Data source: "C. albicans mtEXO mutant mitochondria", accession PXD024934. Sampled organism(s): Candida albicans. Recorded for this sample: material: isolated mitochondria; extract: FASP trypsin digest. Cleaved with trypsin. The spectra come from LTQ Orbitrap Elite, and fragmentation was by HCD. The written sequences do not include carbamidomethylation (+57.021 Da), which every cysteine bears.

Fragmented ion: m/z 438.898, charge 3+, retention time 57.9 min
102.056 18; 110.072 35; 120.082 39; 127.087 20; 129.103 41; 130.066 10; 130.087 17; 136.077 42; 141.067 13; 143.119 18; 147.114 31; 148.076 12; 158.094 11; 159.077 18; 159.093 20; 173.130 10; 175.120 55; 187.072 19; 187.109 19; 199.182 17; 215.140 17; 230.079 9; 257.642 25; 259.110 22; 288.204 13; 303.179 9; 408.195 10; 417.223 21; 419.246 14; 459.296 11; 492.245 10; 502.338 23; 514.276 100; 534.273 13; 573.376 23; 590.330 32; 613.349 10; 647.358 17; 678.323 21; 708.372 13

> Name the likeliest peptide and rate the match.
GELDTSVVPNGAR (confidence 0.90)

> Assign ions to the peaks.
y5 514.276 | y1 175.120 | y5 2+ 257.642 | y4 417.223 | b2 187.072 | imm. E 102.056 | a2 159.077 | y1-NH3 158.094 | y6 613.349 | y3 303.179

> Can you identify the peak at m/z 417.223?
What appears at m/z 417.223 is y4, namely the last 4 residues (NGAR), charge 1+.

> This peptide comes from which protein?
Mitochondrial outer membrane protein porin (POR1, P83781), residues 96 to 108.